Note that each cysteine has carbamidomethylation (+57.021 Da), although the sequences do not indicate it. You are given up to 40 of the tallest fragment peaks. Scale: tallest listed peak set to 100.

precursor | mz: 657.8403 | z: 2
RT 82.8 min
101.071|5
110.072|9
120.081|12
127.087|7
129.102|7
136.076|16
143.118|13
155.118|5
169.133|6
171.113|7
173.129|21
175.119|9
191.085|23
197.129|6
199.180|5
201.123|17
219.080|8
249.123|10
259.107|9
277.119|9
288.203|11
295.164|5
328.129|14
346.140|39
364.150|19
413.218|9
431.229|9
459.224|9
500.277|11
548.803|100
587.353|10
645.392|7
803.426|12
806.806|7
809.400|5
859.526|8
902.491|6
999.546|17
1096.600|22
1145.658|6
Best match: M(ox)APPVTDLGELR
Posterior probability: 99%
Modified residues: oxidation on M1
Calculated mass: 1313.6649 Da
Matched intensity: 57%
Bond coverage: 7 of 11
Species: Homo sapiens
Stretches of unproven order: M1-A2, T6-D7, L8-E10
Assigned peaks: 175.119 = y1 | 288.203 = y2 | 587.353 = y5 | 803.426 = y7 | 902.491 = y8 | 999.546 = y9 | 500.277 = y9²⁺ | 1096.600 = y10 | 548.803 = y10²⁺ | 219.080 = b2 | 191.085 = a2 | 143.118 = internal-LG-CO | 169.133 = internal-PV-CO | 171.113 = internal-LG | 173.129 = internal-VT-CO | 197.129 = internal-PV | 201.123 = internal-VT

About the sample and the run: Source species: Homo sapiens. Sample conditions: method: Q Exactive, LC-MS/MS. MS2 fragmentation method: HCD.